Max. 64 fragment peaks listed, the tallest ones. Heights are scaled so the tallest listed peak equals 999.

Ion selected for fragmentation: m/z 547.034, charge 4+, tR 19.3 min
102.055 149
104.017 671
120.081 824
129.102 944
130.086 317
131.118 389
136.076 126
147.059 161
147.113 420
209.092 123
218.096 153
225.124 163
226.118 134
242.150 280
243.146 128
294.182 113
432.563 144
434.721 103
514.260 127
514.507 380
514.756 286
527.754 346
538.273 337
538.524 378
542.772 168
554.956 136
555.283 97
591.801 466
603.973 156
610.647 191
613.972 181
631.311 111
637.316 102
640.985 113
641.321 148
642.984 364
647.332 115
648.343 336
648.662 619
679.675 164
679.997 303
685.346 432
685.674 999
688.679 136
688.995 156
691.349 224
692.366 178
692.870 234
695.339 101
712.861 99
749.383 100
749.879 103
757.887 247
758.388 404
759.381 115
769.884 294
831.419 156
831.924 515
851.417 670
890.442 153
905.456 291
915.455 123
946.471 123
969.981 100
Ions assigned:
- 147.113: y1
- 294.182: y2
- 434.721: y7^2
- 527.754: y9^2
- 591.801: y10^2
- 648.343: y11^2
- 432.563: y11^3
- 712.861: y12^2
- 769.884: y13^2
- 851.417: y14^2
- 915.455: y15^2
- 610.647: y15^3
- 648.662: y16^3
- 691.349: y17^3
- 242.150: b2
- 890.442: b7
- 946.471: b16^2
- 631.311: b16^3
- 129.102: y1-18
- 130.086: y1-17
- 225.124: b2-17
- 542.772: precursor-17^4
- 102.055: Imm-E
- 120.081: Imm-F
- 136.076: Imm-Y
Leading candidate: LQNKYNELKADREMASFK (confidence 99%)
Modified residues: none
Chemical formula: C95H153N27O30S
Calculated monoisotopic mass: 2184.0997 Da
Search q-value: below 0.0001
Protein: HlyD family efflux transporter periplasmic adaptor subunit (Amuc_0694, B2UPZ6)
Species: Akkermansia muciniphila
Precursor neutral mass: 2184.107 Da

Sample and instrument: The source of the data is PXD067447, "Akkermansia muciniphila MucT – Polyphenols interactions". Sample organism: Akkermansia muciniphila ATCC BAA-835. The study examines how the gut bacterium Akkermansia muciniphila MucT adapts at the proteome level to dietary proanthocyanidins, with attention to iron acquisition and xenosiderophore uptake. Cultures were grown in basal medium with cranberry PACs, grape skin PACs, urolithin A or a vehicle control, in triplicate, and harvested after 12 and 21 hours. The sample: strain: MucT (ATCC BAA-835); material: cells; medium: basal medium; treatment: vehicle control; time: 12 h. Proteins were proteolysed with trypsin. The mass spectrometer used was Orbitrap Exploris 480, with HCD as the fragmentation method.